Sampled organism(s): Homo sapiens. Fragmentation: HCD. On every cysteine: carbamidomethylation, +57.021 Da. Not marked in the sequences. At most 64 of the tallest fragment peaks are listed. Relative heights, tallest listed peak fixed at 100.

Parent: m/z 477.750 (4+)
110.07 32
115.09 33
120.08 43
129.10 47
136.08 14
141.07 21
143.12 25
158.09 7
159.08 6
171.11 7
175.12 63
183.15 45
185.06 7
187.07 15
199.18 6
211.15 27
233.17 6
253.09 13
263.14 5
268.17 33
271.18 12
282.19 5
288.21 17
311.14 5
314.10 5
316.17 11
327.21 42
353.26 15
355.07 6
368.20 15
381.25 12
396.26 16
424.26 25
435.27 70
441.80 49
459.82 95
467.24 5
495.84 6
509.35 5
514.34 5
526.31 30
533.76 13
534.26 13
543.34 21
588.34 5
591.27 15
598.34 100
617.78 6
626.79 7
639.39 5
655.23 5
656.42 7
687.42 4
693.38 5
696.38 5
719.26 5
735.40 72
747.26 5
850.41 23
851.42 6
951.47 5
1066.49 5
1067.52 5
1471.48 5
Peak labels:
175.12,y1+ +R
288.21,y2+ +L
435.27,y3+ +F
598.34,y4+ +Y
735.40,y5+ +H
368.20,y5++
951.47,y7+ +TD
1066.49,y8+ +D
533.76,y8++
591.27,y9++ +N[Deamidated]
626.79,y10++ +A
543.34,b5+
656.42,b6+ +L
158.09,y1-NH3+
271.18,y2-NH3+
467.24,y7-H2O++
617.78,y10-H2O++
526.31,b5-NH3+
639.39,b6-NH3+
143.12,int LG-CO
159.08,int AN[Deamidated]-CO
171.11,int LG
183.15,int PL-CO
187.07,int AN[Deamidated]
211.15,int PL
253.09,int DH
268.17,int PLG
311.14,int YF
381.25,int PLGL
396.26,int KPLG
110.07,Imm-H
120.08,Imm-F
136.08,Imm-Y
534.26,y8++ 13C
Proposed peptides:
1. FKPLGLAN[Deamidated]DTDHYFLR (confident)
Chemical formula: C89H130N22O25
Calculated monoisotopic mass: 1906.9577 Da
Bond coverage: 10 of 15
Protein match: GPI-anchor transamidase component PIGT (PIGT, Q969N2)
Position in protein: 157-172
Organism: Homo sapiens
Stretches of unproven order: F1-G5, T10-D11